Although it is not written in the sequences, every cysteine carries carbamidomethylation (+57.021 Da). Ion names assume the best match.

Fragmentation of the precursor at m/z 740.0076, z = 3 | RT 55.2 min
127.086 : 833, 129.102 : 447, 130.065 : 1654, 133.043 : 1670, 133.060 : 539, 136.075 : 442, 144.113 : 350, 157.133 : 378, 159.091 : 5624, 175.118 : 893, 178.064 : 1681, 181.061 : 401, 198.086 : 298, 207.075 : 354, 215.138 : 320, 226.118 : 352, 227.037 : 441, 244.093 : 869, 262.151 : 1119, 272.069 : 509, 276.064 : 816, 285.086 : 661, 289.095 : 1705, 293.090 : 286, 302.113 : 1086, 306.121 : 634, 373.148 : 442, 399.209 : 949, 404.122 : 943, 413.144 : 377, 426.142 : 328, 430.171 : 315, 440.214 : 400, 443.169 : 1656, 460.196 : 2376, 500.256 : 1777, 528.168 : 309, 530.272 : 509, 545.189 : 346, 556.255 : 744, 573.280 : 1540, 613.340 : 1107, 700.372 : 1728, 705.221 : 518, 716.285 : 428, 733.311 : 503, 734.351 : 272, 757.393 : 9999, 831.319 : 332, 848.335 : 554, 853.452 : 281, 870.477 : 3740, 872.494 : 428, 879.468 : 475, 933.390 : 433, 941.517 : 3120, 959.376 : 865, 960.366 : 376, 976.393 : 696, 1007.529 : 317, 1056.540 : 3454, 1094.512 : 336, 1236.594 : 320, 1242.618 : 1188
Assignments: {"y7": 757.39, "imm(W)": 159.09, "y8": 870.48, "y10": 1056.54, "y9": 941.52, "b3": 460.20, "y4": 500.26, "y6": 700.37, "b2": 289.10, "a1": 133.04, "b3-NH3": 443.17, "b4": 573.28, "y11": 1242.62, "y2": 262.15, "y5": 613.34, "int(WD)": 302.11, "y3": 399.21, "int(CDQ)": 404.12, "y1": 175.12, "int(DQ)": 244.09, "b7-NH3": 959.38, "int(CD)": 276.06, "b4-NH3": 556.26, "b7": 976.39, "b6": 848.34, "b2-NH3": 272.07, "b5": 733.31, "int(WDA)": 373.15, "b5-NH3": 716.29, "int(LT)": 215.14, "int(DQW)": 430.17, "y8-NH3": 853.45, "y13-H2O²⁺": 734.35}
Candidates, best first:
  CQK[Carbamyl]ICDQWDALGSLTHSR	75%
  [Carbamyl]-CQKICDQWDALGSLTHSR	10%
From protein: Alpha-actinin-4 (ACTN4, O43707)
Species: Homo sapiens
Neutral mass: 2217.001 Da

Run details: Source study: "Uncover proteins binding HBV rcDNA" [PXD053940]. The sample comes from Homo sapiens. The sample: strain: HepG2-NTCP-K7; material: cell extract; time: 5 min; extract: streptavidin bead pull-down, urea elution. The protease here was trypsin. Mass spectrometer: Orbitrap Exploris 480. Fragmentation method: HCD.